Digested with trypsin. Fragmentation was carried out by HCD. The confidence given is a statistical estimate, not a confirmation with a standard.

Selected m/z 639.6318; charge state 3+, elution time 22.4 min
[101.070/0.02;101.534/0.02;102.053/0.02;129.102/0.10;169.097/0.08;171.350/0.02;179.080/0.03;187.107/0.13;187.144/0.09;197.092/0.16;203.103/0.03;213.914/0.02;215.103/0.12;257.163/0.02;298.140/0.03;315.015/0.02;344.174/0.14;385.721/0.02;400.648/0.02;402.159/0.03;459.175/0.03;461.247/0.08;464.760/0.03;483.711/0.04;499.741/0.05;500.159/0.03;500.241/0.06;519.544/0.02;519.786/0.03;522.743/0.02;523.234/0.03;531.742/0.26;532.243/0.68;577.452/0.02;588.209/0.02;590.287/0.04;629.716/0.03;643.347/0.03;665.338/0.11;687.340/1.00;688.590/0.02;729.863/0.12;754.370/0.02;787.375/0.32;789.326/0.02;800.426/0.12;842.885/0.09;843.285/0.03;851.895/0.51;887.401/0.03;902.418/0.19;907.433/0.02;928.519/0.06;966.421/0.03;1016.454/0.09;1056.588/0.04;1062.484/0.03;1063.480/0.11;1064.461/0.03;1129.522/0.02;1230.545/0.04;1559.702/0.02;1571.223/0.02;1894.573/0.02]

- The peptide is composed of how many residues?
  Number of residues: 17.

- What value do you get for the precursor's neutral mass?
  By the relation M = (m/z − 1.00728) × 3, M is 1915.874 Da.

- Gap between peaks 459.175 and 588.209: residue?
  Gap of 129.034 observed, consistent with residue mass 129.043 for glutamate (E).

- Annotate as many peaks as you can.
  461.25	y4
590.29	y5
687.34	y6
344.17	y6++
800.43	y7
928.52	y8
464.76	y8++
1056.59	y9
665.34	y12++
729.86	y13++
787.38	y14++
851.90	y15++
902.42	y16++
215.10	b2
459.18	b4
588.21	b5
1230.55	b11
519.79	y9-H2O++
842.89	y15-H2O++
197.09	b2-H2O
187.11	a2
257.16	internal-QK
298.14	internal-PEA
402.16	internal-GSEQ
101.07	immonium Q
102.05	immonium E

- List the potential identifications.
  (ac)-ATEDEGSEQKIPEATNR
How sure: 99%

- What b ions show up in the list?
  b2, b4, b5 and b11.

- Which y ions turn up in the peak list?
  y4, y5, y6, y7, y8, y9, y12, y13, y14, y15 and y16.